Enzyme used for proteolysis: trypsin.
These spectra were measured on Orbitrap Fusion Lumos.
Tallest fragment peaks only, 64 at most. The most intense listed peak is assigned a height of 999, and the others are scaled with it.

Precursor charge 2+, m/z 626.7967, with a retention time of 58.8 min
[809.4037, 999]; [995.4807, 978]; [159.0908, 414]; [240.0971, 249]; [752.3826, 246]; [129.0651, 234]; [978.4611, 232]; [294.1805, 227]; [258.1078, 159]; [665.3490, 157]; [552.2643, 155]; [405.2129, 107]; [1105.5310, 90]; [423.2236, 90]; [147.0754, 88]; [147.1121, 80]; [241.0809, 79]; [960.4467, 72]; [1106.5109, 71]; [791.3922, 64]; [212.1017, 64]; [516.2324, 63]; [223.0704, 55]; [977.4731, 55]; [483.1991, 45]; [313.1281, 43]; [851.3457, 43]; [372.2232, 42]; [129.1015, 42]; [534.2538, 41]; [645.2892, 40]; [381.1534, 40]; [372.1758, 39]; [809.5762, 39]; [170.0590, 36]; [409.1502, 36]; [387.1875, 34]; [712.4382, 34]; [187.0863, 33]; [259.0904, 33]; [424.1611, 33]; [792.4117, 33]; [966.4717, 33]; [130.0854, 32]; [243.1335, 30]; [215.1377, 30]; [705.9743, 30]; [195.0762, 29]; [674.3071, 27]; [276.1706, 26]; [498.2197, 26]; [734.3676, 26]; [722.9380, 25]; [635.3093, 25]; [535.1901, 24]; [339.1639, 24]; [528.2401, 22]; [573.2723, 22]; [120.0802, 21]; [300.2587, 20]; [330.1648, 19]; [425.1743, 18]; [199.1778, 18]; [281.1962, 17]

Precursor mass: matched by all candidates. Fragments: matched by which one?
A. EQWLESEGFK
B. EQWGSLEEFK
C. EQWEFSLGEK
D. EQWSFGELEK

Candidate B. Matched fragment ions of the b and y series: 6 for A, 9 for B, 5 for C and 5 for D.

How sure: almost certain, 99%
Peak annotations: y1 at 147.11 | y2 at 294.18 | y3 at 423.22 | y4 at 552.26 | y5 at 665.35 | y6 at 752.38 | y7 at 809.40 | y8 at 995.48 | b2 at 258.11 | y1-18 at 129.10 | y1-17 at 130.09 | y2-18 at 276.17 | y3-18 at 405.21 | y4-18 at 534.25 | y6-18 at 734.37 | y7-18 at 791.39 | y8-18 at 977.47 | y8-17 at 978.46 | y9-18 at 1105.53 | y9-17 at 1106.51 | b2-18 at 240.10 | b2-17 at 241.08 | b4-18 at 483.20 | int. LE-28 at 215.14 | int. LE at 243.13 | int. EE at 259.09 | int. SLE at 330.16 | int. LEE at 372.18 | int. GSLE at 387.19 | imm F at 120.08 | imm W at 159.09